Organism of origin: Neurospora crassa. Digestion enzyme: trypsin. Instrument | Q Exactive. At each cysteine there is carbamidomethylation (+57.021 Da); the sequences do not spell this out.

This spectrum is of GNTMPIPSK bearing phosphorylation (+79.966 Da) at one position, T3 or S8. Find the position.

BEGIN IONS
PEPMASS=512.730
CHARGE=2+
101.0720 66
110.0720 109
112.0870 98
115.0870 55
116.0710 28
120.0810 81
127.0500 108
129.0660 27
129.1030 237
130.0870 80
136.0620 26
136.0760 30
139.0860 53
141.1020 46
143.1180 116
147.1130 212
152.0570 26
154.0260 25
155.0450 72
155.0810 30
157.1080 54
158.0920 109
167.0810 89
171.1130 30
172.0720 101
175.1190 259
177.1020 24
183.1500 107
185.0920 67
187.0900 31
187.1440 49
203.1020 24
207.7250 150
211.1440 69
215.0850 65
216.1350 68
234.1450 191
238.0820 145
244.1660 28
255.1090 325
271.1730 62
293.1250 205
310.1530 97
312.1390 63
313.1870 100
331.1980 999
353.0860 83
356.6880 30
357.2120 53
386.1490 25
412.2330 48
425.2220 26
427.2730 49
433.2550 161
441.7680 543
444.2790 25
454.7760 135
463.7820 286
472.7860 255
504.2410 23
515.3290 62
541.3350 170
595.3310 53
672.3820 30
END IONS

Site assignment: T3 (GNT(ph)MPIPSK). When tested against y2 at 234.1450, y3 at 331.1980 and y5 at 541.3350, the placement at T3 holds and the placement at S8 does not.

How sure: very strong
What each peak is: y1-H2O = 129.1030 | y1-NH3 = 130.0870 | y1 = 147.1130 | b2-NH3 = 155.0450 | b2 = 172.0720 | y2-H2O = 216.1350 | y2 = 234.1450 | b3-H3PO4 = 255.1090 | y5(2+) = 271.1730 | y3-H2O = 313.1870 | y3 = 331.1980 | b3 = 353.0860 | b4-H3PO4 = 386.1490 | y4 = 444.2790 | y5 = 541.3350 | y6 = 672.3820